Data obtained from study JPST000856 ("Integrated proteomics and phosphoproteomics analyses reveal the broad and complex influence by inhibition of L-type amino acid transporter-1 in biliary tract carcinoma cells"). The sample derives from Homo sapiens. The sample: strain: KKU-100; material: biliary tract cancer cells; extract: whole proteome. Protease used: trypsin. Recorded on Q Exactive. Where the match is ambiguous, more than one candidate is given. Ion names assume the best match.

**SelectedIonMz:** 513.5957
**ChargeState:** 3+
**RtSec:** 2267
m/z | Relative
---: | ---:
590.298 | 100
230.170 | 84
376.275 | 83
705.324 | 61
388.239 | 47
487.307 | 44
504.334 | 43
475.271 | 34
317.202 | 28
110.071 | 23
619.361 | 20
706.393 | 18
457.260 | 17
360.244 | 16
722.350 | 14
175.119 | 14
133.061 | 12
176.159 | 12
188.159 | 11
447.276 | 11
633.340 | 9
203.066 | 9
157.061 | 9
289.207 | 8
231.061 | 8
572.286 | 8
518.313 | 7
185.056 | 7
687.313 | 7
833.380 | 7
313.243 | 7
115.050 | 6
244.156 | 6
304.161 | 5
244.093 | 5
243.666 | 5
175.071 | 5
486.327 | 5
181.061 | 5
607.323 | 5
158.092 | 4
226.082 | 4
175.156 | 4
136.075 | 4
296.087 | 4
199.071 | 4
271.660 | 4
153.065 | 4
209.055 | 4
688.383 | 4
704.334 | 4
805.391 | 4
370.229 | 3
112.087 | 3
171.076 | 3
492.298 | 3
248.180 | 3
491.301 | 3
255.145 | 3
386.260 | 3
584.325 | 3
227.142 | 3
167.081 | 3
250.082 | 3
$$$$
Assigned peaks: 175.071 int SD-CO, 185.056 int SD-H2O, 203.066 int SD, 230.170 whole tag, 231.061 int DD, 244.093 int DQ, 244.156 y2-NH3 2+, 289.207 a1, 317.202 b1, 360.244 a2, 370.229 b2-H2O, 376.275 y1, 388.239 b2, 447.276 a3, 457.260 b3-H2O, 475.271 b3, 487.307 y2-NH3, 504.334 y2, 572.286 b4-H2O, 590.298 b4, 619.361 y3, 687.313 b5-H2O, 688.383 y4-H2O, 705.324 b5, 706.393 y4, 805.391 a6, 833.380 b6
Plausible peptides:
- [TMT6plex]-SASDDQSDQK[TMT6plex]	99%
PTMs: a TMT 6/10/11-plex tag on the N-terminus and a TMT 6/10/11-plex tag on K10; Backbone bonds with an ion: 9 of 9; Source protein: Prolyl 4-hydroxylase subunit alpha-1 (P4HA1, P13674); Neutral mass: 1537.765 Da; Residues the ladder does not order: none